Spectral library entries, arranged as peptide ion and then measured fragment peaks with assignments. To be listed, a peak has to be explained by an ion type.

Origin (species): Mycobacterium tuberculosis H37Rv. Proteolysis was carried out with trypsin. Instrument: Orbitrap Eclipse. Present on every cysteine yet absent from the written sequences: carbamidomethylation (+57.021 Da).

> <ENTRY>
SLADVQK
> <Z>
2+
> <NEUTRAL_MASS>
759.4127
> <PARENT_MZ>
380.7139
mass/charge,Height,assignment
129.1022,50,y1-18
130.0865,3,y1-17
147.1128,5,y1
173.1286,100,a2
201.1238,11,b2
257.1614,8,y2-18
258.1468,14,y2-17
275.1723,6,y2
374.2387,6,y3
489.2674,3,y4
560.3072,18,y5
//
Conf.: 0.99

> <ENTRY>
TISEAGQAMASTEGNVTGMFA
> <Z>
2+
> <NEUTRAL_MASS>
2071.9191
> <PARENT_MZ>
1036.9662
mass/charge,Height,assignment
120.0807,80,imm. F
187.1442,54,a2
215.1392,25,b2
217.0822,14,int. SE
237.1237,100,y2
251.1220,19,int. MF-28
257.1251,15,int. AGQ
279.1169,11,int. MF
288.1200,28,int. SEA
290.1185,24,int. MAS
302.1719,12,b3
328.1647,8,int. AGQA
368.1651,8,y3
413.2038,18,b4-18
431.2155,12,b4
437.1870,12,int. TGMF
484.2411,23,b5-18
502.2506,13,b5
526.2321,27,y5
541.2606,14,b6-18
669.3229,12,b7-18
687.3319,18,b7
740.3589,30,b8-18
758.3676,38,b8
871.4005,17,b9-18
889.4142,12,b9
942.4415,20,b10-18
960.4482,18,b10
1029.4662,9,b11-18
1334.5787,9,b14
//
Conf.: 0.99